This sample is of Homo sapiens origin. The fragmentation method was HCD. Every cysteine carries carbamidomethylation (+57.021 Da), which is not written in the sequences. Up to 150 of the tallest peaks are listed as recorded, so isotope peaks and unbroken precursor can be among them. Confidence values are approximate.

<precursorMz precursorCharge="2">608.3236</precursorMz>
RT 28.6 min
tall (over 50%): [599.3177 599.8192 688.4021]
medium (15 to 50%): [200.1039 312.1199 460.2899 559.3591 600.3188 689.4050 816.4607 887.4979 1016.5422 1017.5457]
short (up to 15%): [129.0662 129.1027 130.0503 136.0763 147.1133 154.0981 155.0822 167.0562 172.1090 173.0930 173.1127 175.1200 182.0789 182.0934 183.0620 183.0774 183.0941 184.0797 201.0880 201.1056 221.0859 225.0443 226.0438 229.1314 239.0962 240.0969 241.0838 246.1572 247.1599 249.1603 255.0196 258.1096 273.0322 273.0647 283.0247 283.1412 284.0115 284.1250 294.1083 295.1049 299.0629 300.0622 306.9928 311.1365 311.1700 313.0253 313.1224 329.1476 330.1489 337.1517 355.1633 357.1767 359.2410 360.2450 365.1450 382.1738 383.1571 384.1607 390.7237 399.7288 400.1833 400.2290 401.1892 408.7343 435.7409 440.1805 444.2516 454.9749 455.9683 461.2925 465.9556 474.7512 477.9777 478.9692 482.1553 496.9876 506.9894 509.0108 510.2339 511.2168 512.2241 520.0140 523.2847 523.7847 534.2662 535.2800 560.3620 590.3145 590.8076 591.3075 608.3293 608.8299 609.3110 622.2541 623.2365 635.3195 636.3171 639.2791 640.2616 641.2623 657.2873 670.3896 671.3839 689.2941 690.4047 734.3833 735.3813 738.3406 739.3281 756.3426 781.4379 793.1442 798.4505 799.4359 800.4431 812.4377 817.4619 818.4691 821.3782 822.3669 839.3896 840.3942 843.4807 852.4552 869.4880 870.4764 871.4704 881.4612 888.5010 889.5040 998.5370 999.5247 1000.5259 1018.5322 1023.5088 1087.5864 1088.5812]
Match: QAEAQEVTIAR [0.99]
Modified residues: none
Chemical formula: C50H86N16O19
Theoretical neutral mass: 1214.6255 Da
Explained intensity: 85%
Bond coverage: 10 of 10
Protein: BRO1 domain-containing protein BROX (BROX, Q5VW32)
Location: 188-198
Observed mass: 1214.633 Da
Assignments: 175.12 y1 +R; 246.16 y2 +A; 359.24 y3 +I; 460.29 y4 +T; 559.36 y5 +V; 688.40 y6 +E; 816.46 y7 +Q; 408.73 y7++; 887.50 y8 +A; 444.25 y8++; 1016.54 y9 +E; 1087.59 y10 +A; 200.10 b2 +QA; 329.15 b3 +E; 400.18 b4 +A; 657.29 b6 +QE; 229.13 y2-NH3; 670.39 y6-H2O; 798.45 y7-H2O; 799.44 y7-NH3; 399.73 y7-H2O++; 869.49 y8-H2O; 870.48 y8-NH3; 435.74 y8-NH3++; 998.54 y9-H2O; 999.52 y9-NH3; 182.09 b2-H2O; 183.08 b2-NH3; 311.14 b3-H2O; 312.12 b3-NH3; 382.17 b4-H2O; 383.16 b4-NH3; 510.23 b5-H2O; 511.22 b5-NH3; 639.28 b6-H2O; 640.26 b6-NH3; 738.34 b7-H2O; 739.33 b7-NH3; 839.39 b8-H2O; 1023.51 b10-H2O; 172.11 a2; 599.32 prec-H2O++; 173.09 int. AE-CO; 201.09 int. AE; 240.10 int. QE-H2O; 258.11 int. QE; 357.18 int. QEV; 173.11 a2 isotope; 184.08 b2-NH3 isotope; 201.11 b2 isotope; 247.16 y2 isotope; 313.12 b3-NH3 isotope; 330.15 b3 isotope; 360.25 y3 isotope; 384.16 b4-NH3 isotope; 400.23 y7-H2O++ isotope; 401.19 b4 isotope; 461.29 y4 isotope; 512.22 b5-NH3 isotope; 560.36 y5 isotope; 599.82 prec-H2O++ isotope; 600.32 prec-H2O++ 2nd isotope; 641.26 b6-NH3 isotope; 689.41 y6 isotope; 690.40 y6 2nd isotope; 800.44 y7-NH3 isotope; 817.46 y7 isotope; 818.47 y7 2nd isotope; 840.39 b8-H2O isotope; 888.50 y8 isotope; 889.50 y8 2nd isotope; 1000.53 y9-NH3 isotope; 1017.55 y9 isotope; 1088.58 y10 isotope